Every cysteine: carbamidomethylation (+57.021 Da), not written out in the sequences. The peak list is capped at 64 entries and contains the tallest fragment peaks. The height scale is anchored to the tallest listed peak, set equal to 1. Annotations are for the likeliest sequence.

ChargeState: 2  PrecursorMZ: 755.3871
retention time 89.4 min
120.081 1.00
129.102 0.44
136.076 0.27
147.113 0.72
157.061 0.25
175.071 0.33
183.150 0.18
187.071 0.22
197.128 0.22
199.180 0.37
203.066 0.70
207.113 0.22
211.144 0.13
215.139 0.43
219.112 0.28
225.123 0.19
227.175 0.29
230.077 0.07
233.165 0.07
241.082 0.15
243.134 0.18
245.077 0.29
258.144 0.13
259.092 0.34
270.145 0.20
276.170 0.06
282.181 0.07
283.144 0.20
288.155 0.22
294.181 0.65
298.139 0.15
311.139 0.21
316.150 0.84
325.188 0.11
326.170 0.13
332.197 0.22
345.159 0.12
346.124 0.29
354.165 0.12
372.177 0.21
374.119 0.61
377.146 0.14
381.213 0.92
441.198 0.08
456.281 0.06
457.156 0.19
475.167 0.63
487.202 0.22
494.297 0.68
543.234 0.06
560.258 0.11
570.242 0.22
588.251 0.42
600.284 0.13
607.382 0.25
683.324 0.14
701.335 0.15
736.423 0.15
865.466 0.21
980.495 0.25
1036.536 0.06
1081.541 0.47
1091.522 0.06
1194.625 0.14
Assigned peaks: y1 +K (147.113); y2 +F (294.181); y3 +S (381.213); y4 +L (494.297); y5 +I (607.382); y6 +E (736.423); y7 +E (865.466); y8 +D (980.495); y9 +T (1081.541); y10 +L (1194.625); b2 +SD (203.066); b3 +I (316.150); y1-H2O (129.102); y2-H2O (276.170); b3-H2O (298.139); a2 (175.071); a3 (288.155); internal LT-H2O (197.128); internal IL-CO (199.180); internal LT (215.139); internal EI-H2O (225.123); internal IL (227.175); internal EE-H2O (241.082); internal EI (243.134); internal DE (245.077); internal EE (259.092); internal TDE (346.124); internal EEI-H2O (354.165); internal EEI (372.177); internal DEE (374.119); internal TDEE (475.167); internal DEEI (487.202); F immonium (120.081)
Ranked matches:
1. SDILTDEEILSFK (99%)
PTMs: none; Molecular formula: C67H108N14O25; Theoretical neutral mass: 1508.7610 Da; Precursor error: -0.9 ppm; Matched intensity: 72%; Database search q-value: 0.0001; Organism: Saccharomyces cerevisiae; Precursor neutral mass: 1508.760 Da

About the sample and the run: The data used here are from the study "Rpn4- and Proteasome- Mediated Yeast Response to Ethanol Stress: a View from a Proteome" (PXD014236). Taxonomy: Saccharomyces cerevisiae. Recorded for this sample: medium: YPD. The digestion used trypsin. The measurements were made on Q Exactive HF.